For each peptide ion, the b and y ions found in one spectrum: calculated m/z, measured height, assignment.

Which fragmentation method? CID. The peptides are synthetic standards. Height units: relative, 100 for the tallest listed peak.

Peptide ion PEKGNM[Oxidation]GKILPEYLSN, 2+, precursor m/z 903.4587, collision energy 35
333.1768	1	y3
355.1976	2	b3
412.2191	2	b4
486.2526	1	b9++
496.2402	5	y4
526.2620	2	b5
542.7946	1	b10++
567.3137	1	y10++
591.3210	2	b11++
625.2828	2	y5
655.8423	5	b12++
673.2974	4	b6
722.3356	63	y6
726.3636	1	y13++
730.3188	5	b7
737.3740	24	b13++
790.4111	17	y14++
793.9160	83	b14++
835.4196	23	y7
837.4320	42	b15++
854.9324	5	y15++
858.4138	13	b8
948.5037	3	y8
971.4979	15	b9
1076.5986	1	y9
1084.5819	100	b10
1133.6201	5	y10
1181.6348	2	b11
1280.6555	2	y11
1310.6772	10	b12
1394.6985	1	y12
1451.7198	5	y13
1473.7406	4	b13
1579.8148	1	y14
1586.8247	1	b14
1673.8567	1	b15
1708.8574	1	y15

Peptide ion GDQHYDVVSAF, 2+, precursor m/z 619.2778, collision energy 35
173.0557	1	b2
237.1234	14	y2
301.1143	1	b3
301.1219	1	b5++
324.1554	26	y3
358.6353	1	b6++
408.1696	1	b7++
423.2238	12	y4
438.1732	1	b4
457.7038	4	b8++
536.7383	98	b10++
590.7671	1	y10++
601.2365	8	b5
637.3192	1	y6
716.2634	5	b6
800.3825	1	y7
815.3318	28	b7
914.4003	100	b8
937.4414	1	y8
1001.4323	32	b9
1065.5000	1	y9
1072.4694	28	b10

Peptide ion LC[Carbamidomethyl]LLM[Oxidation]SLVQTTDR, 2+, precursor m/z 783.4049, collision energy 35
274.1220	18	b2
290.1459	10	y2
360.1878	4	y6++
387.2061	47	b3
391.1936	11	y3
460.2458	5	y8++
492.2412	34	y4
500.2901	24	b4
590.3055	7	y10++
620.2998	61	y5
646.8476	34	y11++
647.3255	60	b5
719.3682	88	y6
726.8629	46	y12++
734.3575	25	b6
832.4523	24	y7
847.4416	19	b7
919.4843	100	y8
946.5100	43	b8
1066.5198	96	y9
1074.5686	25	b9
1175.6163	9	b10
1179.6038	38	y10
1276.6639	8	b11
1292.6879	33	y11
1391.6909	13	b12

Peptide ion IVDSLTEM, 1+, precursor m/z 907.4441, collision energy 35
279.1009	1	y2
328.1867	6	b3
380.1486	4	y3
415.2187	10	b4
493.2327	6	y4
528.3028	52	b5
580.2647	7	y5
629.3505	40	b6
695.2916	17	y6
758.3931	100	b7
794.3600	1	y7

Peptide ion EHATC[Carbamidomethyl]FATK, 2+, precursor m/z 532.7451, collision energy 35
220.1004	1	b4++
248.1605	10	y2
267.1088	27	b2
319.1976	7	y3
338.1459	17	b3
409.1685	6	b7++
439.1936	42	b4
459.6924	15	b8++
466.2660	26	y4
468.2238	40	y8++
599.2242	3	b5
626.2966	26	y5
727.3444	46	y6
798.3815	100	y7
817.3298	3	b7
918.3774	20	b8
935.4404	8	y8

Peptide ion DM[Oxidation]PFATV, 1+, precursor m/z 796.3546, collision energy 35
263.0696	1	b2
290.1711	1	y3
360.1224	1	b3
437.2395	1	y4
507.1908	15	b4
534.2922	100	y5
578.2279	61	b5
679.2756	60	b6
681.3276	4	y6

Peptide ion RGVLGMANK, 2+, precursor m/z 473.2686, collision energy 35
147.1128	8	y1
214.1299	1	b2
242.1555	1	b5++
261.1557	20	y2
307.6758	1	b6++
313.1983	7	b3
317.1731	1	y6++
332.1928	13	y3
343.1943	1	b7++
395.2180	1	y8++
400.2158	1	b8++
426.2823	25	b4
463.2333	5	y4
483.3038	15	b5
520.2548	8	y5
614.3443	63	b6
633.3389	5	y6
685.3814	100	b7
732.4073	1	y7
789.4287	8	y8
799.4243	65	b8

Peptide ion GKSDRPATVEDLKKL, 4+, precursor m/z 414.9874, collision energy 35
130.1021	1	y3+++
130.6021	1	y2++
132.1019	1	y1
182.0994	1	b5+++
186.1237	9	b2
194.5950	1	b4++
194.6496	1	y3++
206.1391	1	y5+++
214.4504	1	b6+++
238.1294	1	b7+++
249.1533	1	y6+++
251.1916	100	y4++
260.1969	4	y2
271.8120	1	b8+++
273.1557	4	b3
282.1761	1	y7+++
308.7050	10	y5++
321.1719	1	b6++
339.5377	1	y9+++
347.8490	1	b10+++
373.2263	1	y6++
388.1827	20	b4
388.2918	20	y3
407.2143	7	b8++
422.7606	1	y7++
456.7485	6	b9++
466.5843	1	b13+++
473.2844	1	y8++
501.3759	2	y4
508.8029	1	y9++
521.2698	11	b10++
533.9737	1	y14+++
544.2838	2	b5
557.3293	3	y10++
578.7833	57	b11++
616.4028	4	y5
635.3253	1	b12++
635.3799	1	y11++
641.3365	1	b6
692.8934	1	y12++
699.3728	2	b13++
712.3737	1	b7
736.4094	1	y13++
745.4454	3	y6
763.4203	1	b14++
813.4213	1	b8
844.5139	1	y7
912.4897	1	b9
945.5615	1	y8
1016.5986	1	y9
1041.5323	1	b10
1156.5593	1	b11
1269.6433	1	b12
1269.7526	1	y11

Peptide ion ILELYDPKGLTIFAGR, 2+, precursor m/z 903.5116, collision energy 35
303.1775	1	y3
356.2180	5	b3
450.2459	2	y4
469.3021	5	b4
515.2844	2	b9++
530.3191	5	y10++
563.3300	2	y5
587.8326	3	y11++
622.3503	1	b11++
632.3654	2	b5
664.3777	5	y6
669.3643	8	y12++
725.9062	11	y13++
747.3923	17	b6
752.4265	1	b13++
777.4617	2	y7
787.9451	1	b14++
790.4276	12	y14++
816.4558	3	b15++
834.4832	12	y8
844.4451	2	b7
846.9696	8	y15++
962.5782	3	y9
972.5400	1	b8
1029.5615	2	b9
1059.6310	100	y10
1142.6456	3	b10
1174.6578	16	y11
1243.6932	3	b11
1337.7212	10	y12
1356.7773	1	b12
1450.8053	3	y13
1503.8457	1	b13
1574.8828	1	b14
1579.8479	2	y14
1631.9043	2	b15